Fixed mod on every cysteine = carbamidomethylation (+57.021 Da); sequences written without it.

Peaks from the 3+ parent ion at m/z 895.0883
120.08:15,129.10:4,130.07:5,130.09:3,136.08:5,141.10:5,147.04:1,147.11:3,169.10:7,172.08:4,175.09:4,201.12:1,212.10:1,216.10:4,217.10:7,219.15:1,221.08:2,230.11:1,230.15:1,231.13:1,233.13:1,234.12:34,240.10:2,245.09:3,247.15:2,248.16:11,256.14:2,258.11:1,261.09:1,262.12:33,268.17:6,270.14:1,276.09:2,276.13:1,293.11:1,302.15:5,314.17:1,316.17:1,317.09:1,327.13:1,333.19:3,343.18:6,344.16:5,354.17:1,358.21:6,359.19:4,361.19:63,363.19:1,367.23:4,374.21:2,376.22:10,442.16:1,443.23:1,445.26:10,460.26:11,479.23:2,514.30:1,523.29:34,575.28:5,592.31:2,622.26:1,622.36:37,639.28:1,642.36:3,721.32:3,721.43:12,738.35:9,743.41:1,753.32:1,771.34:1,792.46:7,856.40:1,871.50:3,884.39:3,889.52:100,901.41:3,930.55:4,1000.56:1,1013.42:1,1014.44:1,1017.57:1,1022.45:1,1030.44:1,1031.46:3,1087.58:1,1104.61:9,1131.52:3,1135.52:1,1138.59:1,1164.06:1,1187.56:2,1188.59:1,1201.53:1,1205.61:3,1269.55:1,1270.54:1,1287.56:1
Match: NFVVDYYETSSLCSQPAVVFQTK picked at isotope +1 (probable, 85%) / NFVVDYYETSSLCSQ[+0.9840]PAVVFQTK (unlikely, 5%)
Formula: C121H180N28O39S | Calculated mass: 2681.2683 Da | Cleavages seen: 16 of 22 | Order not fixed by the main ion series: N1-F2, E8-C13
Marked peaks, assuming the first: 120.08 is Imm-F, 129.10 is y1-H2O, 130.09 is y1-NH3, 136.08 is Imm-Y, 141.10 is internal-PA-CO, 147.11 is y1, 169.10 is internal-PA, 201.12 is internal-SL, 212.10 is internal-QT-H2O, 216.10 is internal-SQ, 219.15 is internal-FV-CO, 230.11 is internal-QT, 230.15 is y2-H2O, 231.13 is y2-NH3, 234.12 is a2, 245.09 is b2-NH3, 247.15 is internal-FV, 248.16 is y2, 262.12 is b2, 268.17 is internal-PAV, 276.13 is internal-FQ, 293.11 is internal-YE, 314.17 is internal-VVD, 327.13 is internal-YY, 333.19 is a3, 343.18 is b3-H2O, 344.16 is b3-NH3, 358.21 is y3-H2O, 359.19 is y3-NH3, 361.19 is b3, 367.23 is internal-PAVV, 376.22 is y3, 442.16 is internal-DYY, 443.23 is b4-NH3, 445.26 is y8++, 460.26 is b4, 514.30 is internal-PAVVF, 523.29 is y4, 575.28 is b5, 622.36 is y5, 642.36 is internal-PAVVFQ, 721.32 is b6-NH3, 721.43 is y6, 738.35 is b6, 792.46 is y7, 871.50 is y8-H2O, 884.39 is b7-NH3, 889.52 is y8, 901.41 is b7, 1000.56 is y9-NH3, 1013.42 is b8-NH3, 1017.57 is y9, 1087.58 is y10-NH3, 1104.61 is y10, 1287.56 is b11-H2O

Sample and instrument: Origin (species): Homo sapiens. The digest was prepared with trypsin. MS/MS fragmentation: HCD.